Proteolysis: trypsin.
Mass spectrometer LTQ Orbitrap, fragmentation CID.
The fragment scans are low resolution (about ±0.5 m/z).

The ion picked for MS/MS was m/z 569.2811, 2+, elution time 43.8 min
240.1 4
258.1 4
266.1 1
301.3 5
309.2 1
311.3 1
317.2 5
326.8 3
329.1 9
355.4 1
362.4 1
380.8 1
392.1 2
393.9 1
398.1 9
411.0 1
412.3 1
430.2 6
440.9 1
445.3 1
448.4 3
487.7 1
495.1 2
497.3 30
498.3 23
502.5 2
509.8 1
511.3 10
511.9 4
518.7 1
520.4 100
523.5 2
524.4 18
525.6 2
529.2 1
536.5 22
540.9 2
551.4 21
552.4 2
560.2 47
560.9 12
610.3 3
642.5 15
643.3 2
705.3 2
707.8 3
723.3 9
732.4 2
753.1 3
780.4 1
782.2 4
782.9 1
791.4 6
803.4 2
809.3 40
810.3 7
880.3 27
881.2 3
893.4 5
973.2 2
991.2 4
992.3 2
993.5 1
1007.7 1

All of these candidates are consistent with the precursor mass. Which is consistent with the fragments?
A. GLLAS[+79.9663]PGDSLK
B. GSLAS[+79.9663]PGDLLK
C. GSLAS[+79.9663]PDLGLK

Final answer: C, GSLAS[+79.9663]PDLGLK.

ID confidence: firm
Matched peaks: b(3)-H2O at 240.1; b(3) at 258.1; a(4) at 301.3; y(3) at 317.2; b(4) at 329.1; b(5)-H3PO4 at 398.1; y(4) at 430.2; y(9)-H3PO4++ at 448.4; b(6)-H3PO4 at 495.1; y(9)++ at 497.3; prec-H3PO4++ at 520.4; prec-H2O++ at 560.2; b(7)-H3PO4 at 610.3; y(6) at 642.5; y(6) isotope at 643.3; b(8)-H3PO4 at 723.3; b(9)-H3PO4 at 780.4; y(8)-H3PO4 at 782.2; y(7)-H2O at 791.4; y(7) at 809.3; y(7) isotope at 810.3; y(8) at 880.3; y(8) isotope at 881.2; b(10)-H3PO4 at 893.4